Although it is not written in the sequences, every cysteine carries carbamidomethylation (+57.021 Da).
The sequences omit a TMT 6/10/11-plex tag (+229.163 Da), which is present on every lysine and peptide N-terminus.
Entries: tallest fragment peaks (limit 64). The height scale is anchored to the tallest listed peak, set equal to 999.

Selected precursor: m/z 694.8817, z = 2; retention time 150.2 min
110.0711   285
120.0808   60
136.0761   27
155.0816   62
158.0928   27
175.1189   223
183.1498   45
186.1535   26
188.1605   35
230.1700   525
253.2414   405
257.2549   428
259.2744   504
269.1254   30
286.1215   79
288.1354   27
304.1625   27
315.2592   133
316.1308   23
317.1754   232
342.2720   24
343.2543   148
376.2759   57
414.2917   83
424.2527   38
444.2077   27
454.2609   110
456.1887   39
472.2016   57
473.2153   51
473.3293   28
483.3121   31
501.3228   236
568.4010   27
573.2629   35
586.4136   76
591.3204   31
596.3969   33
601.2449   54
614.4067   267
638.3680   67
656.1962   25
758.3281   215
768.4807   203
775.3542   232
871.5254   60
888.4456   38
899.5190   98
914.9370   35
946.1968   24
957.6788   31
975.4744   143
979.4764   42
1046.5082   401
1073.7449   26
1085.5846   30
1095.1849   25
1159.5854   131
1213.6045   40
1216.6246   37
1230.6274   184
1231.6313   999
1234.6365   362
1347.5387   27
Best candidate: IASLPGMWER
Reliability: near certain
Chemical formula: C60[13C]4H102N15[15N]O16S
Bonds covered: 8 of 9
Ions assigned: 175.12 = y1, 304.16 = y2, 775.35 = y6, 888.45 = y7, 975.47 = y8, 1046.51 = y9, 343.25 = b1, 414.29 = b2, 501.32 = b3, 614.41 = b4, 768.48 = b6, 899.52 = b7, 158.09 = y1-17, 473.22 = y3-17, 758.33 = y6-17, 483.31 = b3-18, 596.40 = b4-18, 315.26 = a1, 473.33 = a3, 586.41 = a4, 871.53 = a7, 286.12 = int. PGM, 472.20 = int. PGMW, 601.24 = int. PGMWE, 230.17 = whole tag

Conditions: The specimen is from Mytilus galloprovincialis. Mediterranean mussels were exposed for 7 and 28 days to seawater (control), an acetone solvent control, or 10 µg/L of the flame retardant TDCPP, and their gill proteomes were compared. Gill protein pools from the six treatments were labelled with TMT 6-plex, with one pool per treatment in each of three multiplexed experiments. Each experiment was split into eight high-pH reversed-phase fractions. The sample: run type: fraction series; material: gills; mixed conditions: control, solvent control (acetone) and TDCPP 10 µg/L at 7 and 28 days; extract: high pH reversed-phase peptide fraction; fraction: fraction 7. Protein cleavage by trypsin. Data acquired on LTQ Orbitrap Elite.